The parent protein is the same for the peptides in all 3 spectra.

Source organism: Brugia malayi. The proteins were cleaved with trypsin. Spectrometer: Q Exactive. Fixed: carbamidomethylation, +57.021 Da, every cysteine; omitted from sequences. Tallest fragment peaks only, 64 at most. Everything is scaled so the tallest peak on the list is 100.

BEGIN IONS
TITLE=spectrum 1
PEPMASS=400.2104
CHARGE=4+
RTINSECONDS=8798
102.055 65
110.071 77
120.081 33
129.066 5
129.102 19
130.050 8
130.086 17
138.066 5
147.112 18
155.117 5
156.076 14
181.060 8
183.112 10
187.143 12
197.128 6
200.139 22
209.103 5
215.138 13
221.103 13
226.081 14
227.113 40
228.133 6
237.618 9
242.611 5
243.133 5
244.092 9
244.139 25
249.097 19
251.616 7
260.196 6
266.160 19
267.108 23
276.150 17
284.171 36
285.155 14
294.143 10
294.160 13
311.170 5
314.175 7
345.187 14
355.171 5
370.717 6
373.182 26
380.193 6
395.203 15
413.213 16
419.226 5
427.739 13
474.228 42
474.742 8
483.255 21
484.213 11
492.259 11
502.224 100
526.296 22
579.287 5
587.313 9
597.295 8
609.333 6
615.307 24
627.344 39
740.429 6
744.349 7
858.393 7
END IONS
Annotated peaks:
- y1, 147.112
- y2, 284.171
- y3, 413.213
- y4, 526.296
- y5, 627.344
- y5 2+, 314.175
- y6, 740.429
- y6 2+, 370.717
- y7 2+, 427.739
- y8 2+, 492.259
- b2, 244.139
- b3, 373.182
- b4, 502.224
- b4 2+, 251.616
- b5, 615.307
- b6, 744.349
- b7, 858.393
- y1-H2O, 129.102
- y1-NH3, 130.086
- y2-H2O, 266.160
- y3-H2O, 395.203
- y5-H2O, 609.333
- y7-NH3 2+, 419.226
- y8-H2O 2+, 483.255
- b2-NH3, 227.113
- b3-H2O, 355.171
- b4-H2O, 484.213
- b4-H2O 2+, 242.611
- b5-H2O, 597.295
- a3, 345.187
- a4, 474.228
- a5, 587.313
- int(LT-CO), 187.143
- int(LT-H2O), 197.128
- int(NL-CO), 200.139
- int(LT), 215.138
- int(EN-H2O), 226.081
- int(NL), 228.133
- int(EL), 243.133
- int(EN), 244.092
- int(EH-H2O), 249.097
- int(EH), 267.108
- int(IEH), 380.193
- imm(E), 102.055
- imm(H), 110.071
Call: SREELENLTIEHK
Reliability: 0.99

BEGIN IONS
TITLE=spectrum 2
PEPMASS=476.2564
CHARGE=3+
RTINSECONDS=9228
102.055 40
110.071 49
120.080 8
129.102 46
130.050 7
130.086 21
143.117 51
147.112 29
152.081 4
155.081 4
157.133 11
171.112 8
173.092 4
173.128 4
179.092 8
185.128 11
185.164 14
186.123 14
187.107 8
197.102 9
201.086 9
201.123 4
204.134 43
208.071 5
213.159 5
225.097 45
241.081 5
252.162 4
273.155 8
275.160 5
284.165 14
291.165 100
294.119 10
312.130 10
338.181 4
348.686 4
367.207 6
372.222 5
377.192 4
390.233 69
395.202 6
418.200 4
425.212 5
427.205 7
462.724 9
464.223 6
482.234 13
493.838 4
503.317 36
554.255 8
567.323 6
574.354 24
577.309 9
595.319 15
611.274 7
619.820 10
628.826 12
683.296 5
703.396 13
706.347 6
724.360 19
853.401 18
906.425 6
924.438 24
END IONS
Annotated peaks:
- y1, 147.112
- y2, 204.134
- y3, 291.165
- y4, 390.233
- y5, 503.317
- y5 2+, 252.162
- y6, 574.354
- y7, 703.396
- y12 2+, 628.826
- b2, 171.112
- b4, 395.202
- b5, 482.234
- b6, 595.319
- b7, 724.360
- b8, 853.401
- b8 2+, 427.205
- b9, 924.438
- b9 2+, 462.724
- y1-H2O, 129.102
- y1-NH3, 130.086
- y2-H2O, 186.123
- y2-NH3, 187.107
- y3-H2O, 273.155
- y4-H2O, 372.222
- y12-H2O 2+, 619.820
- b4-H2O, 377.192
- b5-H2O, 464.223
- b6-H2O, 577.309
- b7-H2O, 706.347
- b8-H2O 2+, 418.200
- b9-H2O, 906.425
- a2, 143.117
- a4, 367.207
- a6, 567.323
- int(AL-CO), 157.133
- int(EA-CO), 173.092
- int(LS-CO), 173.128
- int(AL), 185.128
- int(LV-CO), 185.164
- int(SH-CO), 197.102
- int(EA), 201.086
- int(LS), 201.123
- int(LV), 213.159
- int(SH), 225.097
- int(SHS-H2O), 294.119
- int(SHS), 312.130
- int(LSH), 338.181
- int(LSHS), 425.212
- imm(E), 102.055
- imm(H), 110.071
Call: GLSHSLEEALVSGK
Reliability: 0.99

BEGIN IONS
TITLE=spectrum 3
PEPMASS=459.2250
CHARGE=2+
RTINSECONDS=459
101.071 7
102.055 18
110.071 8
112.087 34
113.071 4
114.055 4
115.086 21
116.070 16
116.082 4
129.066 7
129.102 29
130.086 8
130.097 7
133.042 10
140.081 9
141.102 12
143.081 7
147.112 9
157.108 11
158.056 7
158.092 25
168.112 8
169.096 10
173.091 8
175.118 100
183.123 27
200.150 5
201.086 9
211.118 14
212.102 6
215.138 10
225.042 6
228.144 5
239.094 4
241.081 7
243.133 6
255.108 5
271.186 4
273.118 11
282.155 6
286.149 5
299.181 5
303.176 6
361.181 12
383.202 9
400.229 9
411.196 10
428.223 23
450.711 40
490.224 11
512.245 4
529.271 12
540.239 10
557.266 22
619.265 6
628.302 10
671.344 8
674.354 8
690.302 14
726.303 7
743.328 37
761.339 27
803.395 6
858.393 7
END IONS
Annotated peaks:
- y1, 175.118
- y3, 361.181
- y4, 490.224
- y5, 619.265
- y6, 690.302
- y7, 761.339
- b2, 228.144
- b3, 299.181
- b4, 428.223
- b5, 557.266
- b6, 628.302
- b7, 743.328
- y1-H2O, 157.108
- y1-NH3, 158.092
- y2-NH3, 273.118
- b2-NH3, 211.118
- b3-NH3, 282.155
- b4-NH3, 411.196
- b5-NH3, 540.239
- b7-NH3, 726.303
- a2, 200.150
- a3, 271.186
- a4, 400.229
- a5, 529.271
- prec-NH3 2+, 450.711
- int(AA-CO), 115.086
- int(AA), 143.081
- int(AE-CO), 173.091
- int(AE), 201.086
- imm(E), 102.055
- imm(R-NH3), 112.087
Call: RAAEEADR
Reliability: 0.99

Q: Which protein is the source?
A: Calponin-homology (CH) domain-containing protein (Bm7639, A0A4E9FH07).